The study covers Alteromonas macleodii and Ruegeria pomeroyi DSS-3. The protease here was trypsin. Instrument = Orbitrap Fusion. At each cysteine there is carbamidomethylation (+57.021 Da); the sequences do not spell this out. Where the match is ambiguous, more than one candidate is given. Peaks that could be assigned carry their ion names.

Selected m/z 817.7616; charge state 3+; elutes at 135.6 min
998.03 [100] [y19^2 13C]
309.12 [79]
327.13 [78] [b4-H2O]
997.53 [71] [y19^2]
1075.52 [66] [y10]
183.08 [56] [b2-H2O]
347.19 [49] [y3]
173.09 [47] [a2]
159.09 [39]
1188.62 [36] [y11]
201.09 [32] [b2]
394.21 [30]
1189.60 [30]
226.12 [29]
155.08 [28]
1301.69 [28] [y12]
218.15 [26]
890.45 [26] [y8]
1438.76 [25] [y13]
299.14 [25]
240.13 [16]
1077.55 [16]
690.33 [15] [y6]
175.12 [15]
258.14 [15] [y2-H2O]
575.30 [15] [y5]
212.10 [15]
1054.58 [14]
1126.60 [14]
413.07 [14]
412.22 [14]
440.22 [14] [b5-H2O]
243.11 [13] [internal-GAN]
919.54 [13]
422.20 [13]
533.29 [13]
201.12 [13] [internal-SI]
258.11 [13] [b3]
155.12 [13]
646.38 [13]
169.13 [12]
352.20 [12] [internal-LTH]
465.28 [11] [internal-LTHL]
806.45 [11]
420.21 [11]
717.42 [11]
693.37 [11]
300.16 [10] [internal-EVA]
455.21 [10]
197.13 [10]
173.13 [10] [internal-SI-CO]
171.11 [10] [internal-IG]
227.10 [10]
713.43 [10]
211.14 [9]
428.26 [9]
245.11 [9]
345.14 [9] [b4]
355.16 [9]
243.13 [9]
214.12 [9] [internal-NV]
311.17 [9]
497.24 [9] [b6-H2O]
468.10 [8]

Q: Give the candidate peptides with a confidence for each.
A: EAGSIGANVLTHLLGQSIDEVAEK, very high, 99%

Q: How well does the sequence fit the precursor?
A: The calculated m/z comes out at 817.7624, for an error of -0.9 ppm.

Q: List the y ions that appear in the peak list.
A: y3, y5, y6, y8, y10, y11, y12, y13 and y19.